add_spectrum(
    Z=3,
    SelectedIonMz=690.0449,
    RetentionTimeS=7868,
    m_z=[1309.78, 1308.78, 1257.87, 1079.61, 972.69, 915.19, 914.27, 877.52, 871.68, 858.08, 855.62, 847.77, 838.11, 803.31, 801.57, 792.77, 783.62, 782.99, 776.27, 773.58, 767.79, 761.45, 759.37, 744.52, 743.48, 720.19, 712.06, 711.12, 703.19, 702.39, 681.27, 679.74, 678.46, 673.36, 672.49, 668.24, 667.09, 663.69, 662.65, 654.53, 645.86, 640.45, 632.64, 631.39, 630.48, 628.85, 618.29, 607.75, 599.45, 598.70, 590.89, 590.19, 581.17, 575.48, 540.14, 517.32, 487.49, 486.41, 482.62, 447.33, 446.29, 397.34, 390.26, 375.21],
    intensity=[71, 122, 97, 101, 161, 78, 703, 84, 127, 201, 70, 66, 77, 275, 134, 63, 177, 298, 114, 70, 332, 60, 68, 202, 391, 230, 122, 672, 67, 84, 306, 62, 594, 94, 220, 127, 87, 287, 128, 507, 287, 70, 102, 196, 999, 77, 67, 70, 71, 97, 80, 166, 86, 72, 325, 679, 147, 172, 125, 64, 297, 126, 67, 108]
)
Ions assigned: 375.21 (y3), 446.29 (y4), 447.33 (y4 M+1), 517.32 (y5), 630.48 (y6), 631.39 (y6 M+1), 654.53 (b11-H2O++), 663.69 (b11++), 711.12 (b12-H2O++), 720.19 (b12++), 743.48 (y7), 744.52 (y7 M+1), 782.99 (y14++), 871.68 (y8), 914.27 (y16++), 972.69 (y9), 1257.87 (y12)
Best match: QIFDIH(+57.02)GLDTQIIAASIR 60%; alternatively QIFDIHGLD(+57.02)TQIIAASIR 10%; alternatively anything else 30%
Precursor neutral mass: 2067.113 Da

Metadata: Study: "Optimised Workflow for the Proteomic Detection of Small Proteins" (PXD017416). The origin of the sample is Bacillus subtilis subsp. subtilis str. 168. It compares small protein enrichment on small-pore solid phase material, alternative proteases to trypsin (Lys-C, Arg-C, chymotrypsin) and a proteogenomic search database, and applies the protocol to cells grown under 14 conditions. Conditions of this sample: strain: 168 trp+; material: cells; extract: trypsin digest; method: LTQ Orbitrap Elite, CID. The digestion used trypsin. Fragmentation was done with CID. Fragments were measured at unit resolution, so match them within 0.5 m/z.